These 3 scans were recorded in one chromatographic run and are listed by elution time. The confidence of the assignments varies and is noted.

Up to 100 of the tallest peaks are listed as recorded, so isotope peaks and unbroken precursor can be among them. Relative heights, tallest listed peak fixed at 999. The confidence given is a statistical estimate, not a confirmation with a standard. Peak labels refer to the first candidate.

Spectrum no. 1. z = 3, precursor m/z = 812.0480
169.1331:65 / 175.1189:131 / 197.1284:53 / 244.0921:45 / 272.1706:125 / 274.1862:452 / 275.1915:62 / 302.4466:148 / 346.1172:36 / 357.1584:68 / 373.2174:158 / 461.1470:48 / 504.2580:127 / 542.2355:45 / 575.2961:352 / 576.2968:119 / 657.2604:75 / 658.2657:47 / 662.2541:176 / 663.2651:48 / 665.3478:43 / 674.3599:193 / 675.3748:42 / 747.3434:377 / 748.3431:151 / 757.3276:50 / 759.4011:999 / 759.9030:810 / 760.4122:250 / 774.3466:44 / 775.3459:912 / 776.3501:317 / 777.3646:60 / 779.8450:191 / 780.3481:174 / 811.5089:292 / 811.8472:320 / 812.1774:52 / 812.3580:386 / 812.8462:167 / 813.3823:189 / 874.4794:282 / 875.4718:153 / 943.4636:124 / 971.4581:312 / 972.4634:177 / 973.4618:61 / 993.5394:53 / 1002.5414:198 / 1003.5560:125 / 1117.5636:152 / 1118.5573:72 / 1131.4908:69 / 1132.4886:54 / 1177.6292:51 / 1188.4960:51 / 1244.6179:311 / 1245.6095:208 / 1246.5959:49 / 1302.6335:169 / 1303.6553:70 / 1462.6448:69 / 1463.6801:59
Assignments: 169.1331 int(PV-CO), 175.1189 y1, 197.1284 int(PV), 244.0921 int(QD), 272.1706 y2, 346.1172 int(C(cam)GQ), 357.1584 int(PVC(cam)), 373.2174 y3, 461.1470 int(C(cam)GQD), 504.2580 y4, 542.2355 int(PVC(cam)GQ), 575.2961 y5, 576.2968 y5 iso1, 657.2604 int(PVC(cam)GQD), 658.2657 int(PVC(cam)GQD) iso1, 662.2541 b5, 674.3599 y6, 747.3434 a6, 748.3431 a6 iso1, 757.3276 b6-H2O, 775.3459 b6, 776.3501 b6 iso1, 874.4794 y8, 943.4636 a8, 971.4581 b8, 972.4634 b8 iso1, 973.4618 b8 iso2, 1002.5414 y9, 1117.5636 y10, 1118.5573 y10 iso1, 1131.4908 b9, 1132.4886 b9 iso1, 1188.4960 b10, 1302.6335 y12
Call: RQ(deam)EC(cam)SIPVC(cam)GQDQVTVAMTPR with an M+1 precursor (strong, 90%)

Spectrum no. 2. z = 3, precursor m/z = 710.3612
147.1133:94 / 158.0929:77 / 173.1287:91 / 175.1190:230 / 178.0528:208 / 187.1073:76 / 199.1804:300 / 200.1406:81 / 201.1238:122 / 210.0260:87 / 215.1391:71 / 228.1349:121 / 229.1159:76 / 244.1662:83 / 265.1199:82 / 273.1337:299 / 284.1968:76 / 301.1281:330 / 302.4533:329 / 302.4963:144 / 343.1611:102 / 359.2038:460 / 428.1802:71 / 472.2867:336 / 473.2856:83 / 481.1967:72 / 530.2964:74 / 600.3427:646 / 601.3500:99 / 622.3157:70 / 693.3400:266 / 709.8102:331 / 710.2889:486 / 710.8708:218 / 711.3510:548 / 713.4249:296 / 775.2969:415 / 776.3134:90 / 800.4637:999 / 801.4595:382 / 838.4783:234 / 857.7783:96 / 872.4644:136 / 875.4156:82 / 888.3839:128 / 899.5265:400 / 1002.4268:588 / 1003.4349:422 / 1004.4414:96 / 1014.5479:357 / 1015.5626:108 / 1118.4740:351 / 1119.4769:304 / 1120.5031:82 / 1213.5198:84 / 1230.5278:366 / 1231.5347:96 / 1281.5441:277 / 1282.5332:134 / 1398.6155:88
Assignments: 158.0929 y1-NH3, 173.1287 int(SL-CO), 175.1190 y1, 187.1073 int(VS), 201.1238 int(SL), 228.1349 y4-NH3++, 229.1159 int(LD), 343.1611 int(NLD), 359.2038 y3, 472.2867 y4, 473.2856 y4 iso1, 600.3427 y5, 601.3500 y5 iso1, 713.4249 y6, 775.2969 b7, 800.4637 y7, 888.3839 b8, 899.5265 y8, 1002.4268 b9, 1003.4349 b9 iso1, 1004.4414 b9 iso2, 1014.5479 y9, 1213.5198 b11-NH3, 1230.5278 b11, 1231.5347 b11 iso1, 1398.6155 b13-H2O
Call: D(-h2o)APDHQELNLDVSLQLPSR (very weak, 35%) or DAPD(-h2o)HQELNLDVSLQLPSR (very weak, 35%) or DAPDHQE(-h2o)LNLDVSLQLPSR (very weak, 20%)
Positional isomers that this scan does not fully resolve.

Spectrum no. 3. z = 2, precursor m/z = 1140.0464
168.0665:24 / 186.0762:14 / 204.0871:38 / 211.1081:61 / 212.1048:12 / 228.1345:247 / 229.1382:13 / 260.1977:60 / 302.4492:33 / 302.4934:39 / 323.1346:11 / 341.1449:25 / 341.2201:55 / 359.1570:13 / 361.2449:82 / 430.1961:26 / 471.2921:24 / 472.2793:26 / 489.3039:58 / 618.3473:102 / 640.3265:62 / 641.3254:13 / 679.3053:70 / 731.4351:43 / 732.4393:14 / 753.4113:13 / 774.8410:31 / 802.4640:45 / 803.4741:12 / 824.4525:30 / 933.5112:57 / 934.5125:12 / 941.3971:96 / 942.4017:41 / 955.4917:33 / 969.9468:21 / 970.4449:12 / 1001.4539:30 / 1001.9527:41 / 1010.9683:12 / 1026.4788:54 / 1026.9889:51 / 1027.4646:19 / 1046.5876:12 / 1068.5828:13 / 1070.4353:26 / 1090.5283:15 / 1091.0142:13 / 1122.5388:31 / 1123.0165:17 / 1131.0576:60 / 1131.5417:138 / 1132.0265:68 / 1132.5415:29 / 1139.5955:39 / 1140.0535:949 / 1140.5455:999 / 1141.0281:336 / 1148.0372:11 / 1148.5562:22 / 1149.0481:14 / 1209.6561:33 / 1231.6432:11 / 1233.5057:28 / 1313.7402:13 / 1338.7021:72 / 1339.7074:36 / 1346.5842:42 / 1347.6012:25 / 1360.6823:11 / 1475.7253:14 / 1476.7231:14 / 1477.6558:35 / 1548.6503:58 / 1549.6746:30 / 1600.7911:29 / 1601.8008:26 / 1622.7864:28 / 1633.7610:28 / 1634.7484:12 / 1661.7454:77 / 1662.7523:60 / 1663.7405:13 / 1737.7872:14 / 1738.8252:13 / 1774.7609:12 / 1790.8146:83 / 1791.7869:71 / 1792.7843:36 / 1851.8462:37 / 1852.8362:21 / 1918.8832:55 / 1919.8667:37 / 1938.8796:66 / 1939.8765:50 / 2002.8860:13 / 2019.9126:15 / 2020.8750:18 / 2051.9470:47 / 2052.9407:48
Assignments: 211.1081 b2-NH3, 228.1345 b2, 229.1382 b2 iso1, 260.1977 y2, 341.1449 int(EQT-H2O), 341.2201 b3, 359.1570 int(EQT), 361.2449 y3, 430.1961 int(LSND), 471.2921 y4-H2O, 472.2793 y4-NH3, 489.3039 y4, 618.3473 y5, 731.4351 y6, 732.4393 y6 iso1, 802.4640 y7, 803.4741 y7 iso1, 933.5112 y8, 934.5125 y8 iso1, 941.3971 b8, 942.4017 b8 iso1, 969.9468 y16++, 970.4449 y16++ iso1, 1026.4788 y17++, 1026.9889 y17++ iso1, 1046.5876 y9, 1070.4353 b9, 1090.5283 y18++, 1131.0576 precursor-H2O++, 1131.5417 precursor-NH3++, 1140.0535 precursor++, 1140.5455 precursor++ iso1, 1209.6561 y10, 1233.5057 b10, 1338.7021 y11, 1339.7074 y11 iso1, 1346.5842 b11, 1475.7253 y12, 1476.7231 y12 iso1, 1477.6558 b12, 1548.6503 b13, 1622.7864 y13, 1633.7610 a14, 1661.7454 b14, 1662.7523 b14 iso1, 1737.7872 y14, 1790.8146 b15, 1851.8462 y15, 1852.8362 y15 iso1, 1918.8832 b16, 1938.8796 y16, 1939.8765 y16 iso1, 2002.8860 b17-NH3, 2019.9126 b17, 2051.9470 y17, 2052.9407 y17 iso1
Call: VQLSNDFDEYIMAIEQTIK with a sodium ion in place of a proton (+21.982 Da); the site is not settled (strong, 90%)

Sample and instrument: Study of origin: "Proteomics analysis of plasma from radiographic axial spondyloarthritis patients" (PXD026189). The specimen is from Homo sapiens. Plasma depleted of six abundant proteins (Hu6 affinity cartridge), short SDS-PAGE migration, single band excised, trypsin digestion, label-free LC-MS/MS on Q Exactive HF. Recorded for this sample: material: depleted plasma; treatment: adalimumab; clinical group: axial spondyloarthritis, responder. Proteins were cut into peptides with trypsin. MS used: Q Exactive HF.